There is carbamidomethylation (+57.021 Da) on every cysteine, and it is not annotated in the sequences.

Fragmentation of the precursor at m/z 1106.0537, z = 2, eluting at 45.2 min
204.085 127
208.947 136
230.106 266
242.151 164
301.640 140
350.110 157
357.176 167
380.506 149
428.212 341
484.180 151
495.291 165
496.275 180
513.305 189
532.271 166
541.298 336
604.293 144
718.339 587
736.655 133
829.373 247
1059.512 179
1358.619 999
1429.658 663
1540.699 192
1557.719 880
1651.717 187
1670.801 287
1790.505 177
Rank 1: AGLADILGAAGNQNVQGEEQQK (confidence 90%)
Modifications: none
Elemental formula: C91H151N29O35
Matched intensity: 72%
Backbone bonds with an ion: 9 of 21
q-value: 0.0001
Protein match: fructose-bisphosphatase (TGGT1_247510, A0A125YGG2)
Residues: 83-104
Precursor neutral mass: 2210.093 Da
Explained peaks: 532.271 is y4, 718.339 is y6, 1059.512 is y9, 1358.619 is y12, 1429.658 is y13, 1557.719 is y15, 1670.801 is y16, 242.151 is b3, 428.212 is b5, 541.298 is b6, 829.373 is y7-NH3, 1540.699 is y15-NH3, 513.305 is a6, 357.176 is internal GLAD

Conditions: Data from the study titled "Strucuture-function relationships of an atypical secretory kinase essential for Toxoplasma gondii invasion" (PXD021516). Species: Toxoplasma gondii GT1. Toxoplasma gondii tachyzoites with the rhoptry kinase RON13 knocked down were compared with parental parasites. RON4 was immunoprecipitated and analysed by mass spectrometry to study the RON complex. The study aims to show how RON13 affects phosphorylation and invasion. The peptides come from proteins digested with trypsin. Acquired on Q Exactive Plus.